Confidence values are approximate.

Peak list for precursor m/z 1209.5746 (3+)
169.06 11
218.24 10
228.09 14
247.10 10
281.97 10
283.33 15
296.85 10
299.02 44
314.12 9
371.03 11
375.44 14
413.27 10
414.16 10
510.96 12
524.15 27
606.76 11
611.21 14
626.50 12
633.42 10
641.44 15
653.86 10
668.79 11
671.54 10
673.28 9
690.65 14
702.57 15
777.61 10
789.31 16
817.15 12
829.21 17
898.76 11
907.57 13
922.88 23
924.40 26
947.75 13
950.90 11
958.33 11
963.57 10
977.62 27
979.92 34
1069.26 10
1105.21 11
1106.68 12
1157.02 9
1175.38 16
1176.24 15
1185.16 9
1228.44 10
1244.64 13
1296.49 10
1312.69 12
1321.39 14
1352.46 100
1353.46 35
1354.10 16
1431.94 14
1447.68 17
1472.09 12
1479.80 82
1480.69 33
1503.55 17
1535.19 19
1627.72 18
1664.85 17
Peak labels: y2+ at 218.24, b2+ at 228.09, y5++ at 247.10, b3+ at 299.02, b5+ at 413.27, b6-NH3+ at 524.15, y21+++ at 653.86, y20++ at 922.88, b10+ at 924.40, y10+ at 977.62, y21++ at 979.92, y25++ at 1175.38, y29++ at 1352.46, y32++ at 1479.80, b33++ at 1503.55, y36++ at 1664.85
Proposed sequence: NLAGGQQPASPGTVGAM[+15.9949]N[+0.9840]NVGAGQGVGNKPGSDQTSSAK
Estimated probability: 0.50
Next best: NLAGGQQPASPGTVGAM[+15.9949]NN[+0.9840]VGAGQGVGNKPGSDQTSSAK (confidence 0.25); NLAGGQQPASPGTVGAM[+15.9949]NNVGAGQGVGN[+0.9840]KPGSDQTSSAK (confidence 0.05); another sequence or form (confidence 0.20)
Too few site-determining ions to place the modification firmly.
Protein: Exopolysaccharide production protein YjbE (BK022_15175, A0A1S1P7Y3) | Measured neutral mass: 3625.702 Da

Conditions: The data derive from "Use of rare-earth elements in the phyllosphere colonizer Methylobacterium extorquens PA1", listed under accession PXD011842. The biological source of the sample is Methylorubrum extorquens PA1. Protease used: trypsin. Acquisition: HCD on Orbitrap Fusion. Low-resolution MS/MS; allow 0.5 m/z on fragment masses.